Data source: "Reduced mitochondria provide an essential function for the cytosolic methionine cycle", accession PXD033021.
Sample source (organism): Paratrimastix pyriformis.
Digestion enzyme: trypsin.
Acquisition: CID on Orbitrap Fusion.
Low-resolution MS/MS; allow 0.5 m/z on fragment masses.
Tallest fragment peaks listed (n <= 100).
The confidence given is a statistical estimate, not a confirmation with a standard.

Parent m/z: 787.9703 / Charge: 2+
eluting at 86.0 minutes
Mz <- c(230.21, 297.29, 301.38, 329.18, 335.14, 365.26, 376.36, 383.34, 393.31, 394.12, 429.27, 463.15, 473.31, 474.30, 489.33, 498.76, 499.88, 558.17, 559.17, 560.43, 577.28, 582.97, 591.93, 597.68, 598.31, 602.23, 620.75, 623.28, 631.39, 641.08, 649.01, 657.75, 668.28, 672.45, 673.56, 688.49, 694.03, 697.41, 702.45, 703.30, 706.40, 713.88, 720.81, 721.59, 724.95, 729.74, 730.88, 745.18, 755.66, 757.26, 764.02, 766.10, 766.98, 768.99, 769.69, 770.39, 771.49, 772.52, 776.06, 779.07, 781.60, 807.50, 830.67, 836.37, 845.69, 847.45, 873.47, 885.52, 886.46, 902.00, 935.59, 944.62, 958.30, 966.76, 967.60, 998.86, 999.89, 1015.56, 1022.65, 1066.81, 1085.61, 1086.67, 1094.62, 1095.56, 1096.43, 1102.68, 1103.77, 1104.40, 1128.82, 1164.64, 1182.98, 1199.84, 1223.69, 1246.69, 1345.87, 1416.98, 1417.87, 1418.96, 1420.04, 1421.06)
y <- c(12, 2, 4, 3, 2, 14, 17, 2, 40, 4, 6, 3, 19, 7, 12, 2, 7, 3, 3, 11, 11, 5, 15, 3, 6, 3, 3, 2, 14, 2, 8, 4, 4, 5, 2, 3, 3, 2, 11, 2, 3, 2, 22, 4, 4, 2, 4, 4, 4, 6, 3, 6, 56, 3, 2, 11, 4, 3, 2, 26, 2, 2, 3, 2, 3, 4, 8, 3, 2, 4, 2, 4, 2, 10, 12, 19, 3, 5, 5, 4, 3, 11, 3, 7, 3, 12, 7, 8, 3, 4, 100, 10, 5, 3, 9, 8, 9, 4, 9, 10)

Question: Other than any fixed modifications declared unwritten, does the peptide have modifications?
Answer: Yes. To report: a TMT 6/10/11-plex tag on the N-terminus and a TMT 6/10/11-plex tag on K11.

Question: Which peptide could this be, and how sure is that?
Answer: [TMT6plex]-YPSPAQAAAIK[TMT6plex] (prob. 99%)

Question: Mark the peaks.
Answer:
376.36  y1
489.33  y2
560.43  y3
631.39  y4
702.45  y5
830.67  y6
998.86  y8
1085.61  y9
1182.98  y10
591.93  y10++
393.31  b1
577.28  b3
873.47  b6
944.62  b7
1015.56  b8
1086.67  b9
1199.84  b10
365.26  a1
779.07  precursor-H2O++
394.12  b1 13C
703.30  y5 13C
999.89  y8 13C

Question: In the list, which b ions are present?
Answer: b1, b3, b6, b7, b8, b9 and b10.

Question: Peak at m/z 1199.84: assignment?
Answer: The peak at m/z 1199.84 belongs to b10, i.e. the first 10 residues (YPSPAQAAAI), charge 1+.

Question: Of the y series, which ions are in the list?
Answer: y1, y2, y3, y4, y5, y6, y8, y9 and y10.